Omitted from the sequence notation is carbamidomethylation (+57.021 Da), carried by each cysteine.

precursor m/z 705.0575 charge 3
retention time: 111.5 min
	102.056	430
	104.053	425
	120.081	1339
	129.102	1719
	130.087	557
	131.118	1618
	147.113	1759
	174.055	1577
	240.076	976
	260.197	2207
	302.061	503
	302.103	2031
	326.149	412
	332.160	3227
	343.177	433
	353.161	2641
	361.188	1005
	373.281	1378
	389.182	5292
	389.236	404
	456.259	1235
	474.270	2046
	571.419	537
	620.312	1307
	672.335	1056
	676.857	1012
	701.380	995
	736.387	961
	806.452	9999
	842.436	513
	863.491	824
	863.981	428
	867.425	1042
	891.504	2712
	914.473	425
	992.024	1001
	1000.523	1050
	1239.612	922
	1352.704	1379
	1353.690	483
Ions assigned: {"806.45": "y14(2+)", "389.18": "b3", "332.16": "b2", "891.50": "y16(2+)", "260.20": "y2", "147.11": "y1", "129.10": "y1-18", "373.28": "y3", "361.19": "a3", "992.02": "y17-17(2+)", "701.38": "y12(2+)", "130.09": "y1-17", "571.42": "y5", "102.06": "immonium E"}
Putative peptide: IW(diox)GIPLLEDDRSDVVLLK [0.90]
Elemental formula: C96H157N23O30; Theoretical neutral mass: 2112.1467 Da; Precursor mass error: +1.9 ppm; Share of listed intensity explained: 55%; Precursor neutral mass: 2112.151 Da

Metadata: This one is from Arabidopsis thaliana. Experimental condition: strain: Columbia-0; genotype: wild type. The proteins had been digested by trypsin. Data were collected with HCD fragmentation on Q Exactive HF.